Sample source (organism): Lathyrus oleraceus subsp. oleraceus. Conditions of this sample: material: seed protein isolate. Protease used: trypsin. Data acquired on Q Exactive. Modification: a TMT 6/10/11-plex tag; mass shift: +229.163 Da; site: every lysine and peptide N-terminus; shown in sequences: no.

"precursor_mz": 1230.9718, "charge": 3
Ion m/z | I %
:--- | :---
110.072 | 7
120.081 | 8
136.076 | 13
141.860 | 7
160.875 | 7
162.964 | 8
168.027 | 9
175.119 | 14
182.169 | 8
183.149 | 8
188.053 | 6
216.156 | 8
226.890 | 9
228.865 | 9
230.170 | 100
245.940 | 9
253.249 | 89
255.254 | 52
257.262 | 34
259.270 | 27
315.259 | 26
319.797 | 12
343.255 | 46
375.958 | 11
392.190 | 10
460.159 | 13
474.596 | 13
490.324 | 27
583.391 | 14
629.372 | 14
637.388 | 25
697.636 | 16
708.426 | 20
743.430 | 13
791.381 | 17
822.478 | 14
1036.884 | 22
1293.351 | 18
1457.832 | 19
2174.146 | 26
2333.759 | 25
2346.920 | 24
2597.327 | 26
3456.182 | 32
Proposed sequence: IFFANQTYLPSETPAPLVHYREEELNNLR (confidence 90%)
Elemental formula: C166[13C]4H257N42[15N]O49
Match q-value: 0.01
Neutral mass: 3689.894 Da
Explained peaks:
110.072 imm. H
120.081 imm. F
136.076 imm. Y
175.119 y1
230.170 tag ion
315.259 a1
343.255 b1
490.324 b2
629.372 y5
637.388 b3
708.426 b4
822.478 b5